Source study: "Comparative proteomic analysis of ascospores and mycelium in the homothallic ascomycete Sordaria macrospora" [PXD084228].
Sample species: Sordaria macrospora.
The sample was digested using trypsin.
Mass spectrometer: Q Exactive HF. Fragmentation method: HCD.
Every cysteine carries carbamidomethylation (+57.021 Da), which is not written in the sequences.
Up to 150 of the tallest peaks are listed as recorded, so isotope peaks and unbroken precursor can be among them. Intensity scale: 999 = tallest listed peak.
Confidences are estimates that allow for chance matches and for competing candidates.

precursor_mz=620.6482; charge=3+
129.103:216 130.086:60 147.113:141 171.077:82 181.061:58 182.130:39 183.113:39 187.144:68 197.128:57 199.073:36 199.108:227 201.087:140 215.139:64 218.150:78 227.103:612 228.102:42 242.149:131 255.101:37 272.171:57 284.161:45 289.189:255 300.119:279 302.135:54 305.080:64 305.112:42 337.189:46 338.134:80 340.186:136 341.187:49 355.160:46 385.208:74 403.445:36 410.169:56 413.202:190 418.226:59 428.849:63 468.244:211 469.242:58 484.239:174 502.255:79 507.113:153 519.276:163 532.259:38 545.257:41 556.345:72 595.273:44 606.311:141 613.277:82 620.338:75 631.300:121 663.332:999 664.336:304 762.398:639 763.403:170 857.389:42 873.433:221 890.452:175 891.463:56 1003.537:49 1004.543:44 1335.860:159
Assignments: 147.113 is y1 +K; 218.150 is y2 +A; 289.189 is y3 +A; 418.226 is y4 +E; 519.276 is y5 +T; 606.311 is y6 +S; 663.332 is y7 +G; 762.398 is y8 +V; 890.452 is y9 +Q; 1003.537 is y10 +L; 502.255 is b5; 631.300 is b6 +E; 857.389 is b8 +PE; 129.103 is y1-H2O; 130.086 is y1-NH3; 873.433 is y9-NH3; 199.073 is b2-H2O; 300.119 is b3-H2O; 413.202 is b4-H2O; 484.239 is b5-H2O; 613.277 is b6-H2O; 187.144 is int TL-CO; 197.128 is int TL-H2O; 199.108 is int EP-CO; 201.087 is int AE; 215.139 is int TL; 227.103 is int EP; 242.149 is int LQ; 302.135 is int TEA; 340.186 is int PEL; 468.244 is int PELQ; 341.187 is int PEL M+1; 664.336 is y7 M+1; 763.403 is y8 M+1; 891.463 is y9 M+1; 1004.543 is y10 M+1
Ranked matches:
* ESTLAEPELQVGSTEAAK 0.99
Mods: none; Molecular formula: C78H130N20O32; Share of listed intensity explained: 81%; Bonds covered: 12 of 17; Protein's organism: Sordaria macrospora; Neutral mass: 1858.923 Da; Order taken from the database: E1-A5, P7-E8